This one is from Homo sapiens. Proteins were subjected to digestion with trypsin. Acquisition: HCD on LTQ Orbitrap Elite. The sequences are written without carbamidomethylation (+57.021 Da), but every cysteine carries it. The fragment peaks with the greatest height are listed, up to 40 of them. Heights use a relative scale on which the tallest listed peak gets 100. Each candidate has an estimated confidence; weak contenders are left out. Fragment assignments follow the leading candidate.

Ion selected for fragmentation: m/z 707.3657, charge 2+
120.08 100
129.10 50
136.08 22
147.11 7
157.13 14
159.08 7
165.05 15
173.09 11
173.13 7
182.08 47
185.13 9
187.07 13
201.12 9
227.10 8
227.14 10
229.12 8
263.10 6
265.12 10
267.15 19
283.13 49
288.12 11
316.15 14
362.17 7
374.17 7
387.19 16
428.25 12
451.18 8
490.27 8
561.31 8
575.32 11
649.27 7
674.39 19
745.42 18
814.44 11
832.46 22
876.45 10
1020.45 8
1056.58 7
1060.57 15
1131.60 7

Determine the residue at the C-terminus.
Tyrosine [Y].

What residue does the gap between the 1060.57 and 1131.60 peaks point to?
Taking the difference yields 71.03, in agreement with alanine (A), residue mass 71.04.

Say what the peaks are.
120.08 imm. F | 136.08 imm. Y | 157.13 a2+ | 159.08 internal AS | 173.09 internal AT | 173.13 internal SI-CO | 182.08 y1+ | 185.13 b2+ | 187.07 internal DA | 201.12 internal SI | 229.12 internal ID | 263.10 internal DF | 265.12 y2-H2O+ | 283.13 y2+ | 288.12 internal DAT | 316.15 internal SID | 362.17 internal DFV | 387.19 internal ASID | 428.25 b4+ | 451.18 y4-H2O+ | 490.27 internal KDFV | 575.32 b5+ | 674.39 b6+ | 745.42 b7+ | 814.44 b8-H2O+ | 832.46 b8+ | 1060.57 b10+ | 1131.60 b11+

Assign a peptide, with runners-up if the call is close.
ALKDFVASIDATY
Match confidence: 0.99
Close rivals: none

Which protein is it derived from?
DNA replication licensing factor MCM3 (MCM3, P25205), residues 79 to 91.

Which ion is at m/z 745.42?
The ion at m/z 745.42 is b7+, corresponding to the first 7 residues (ALKDFVA), charge 1+.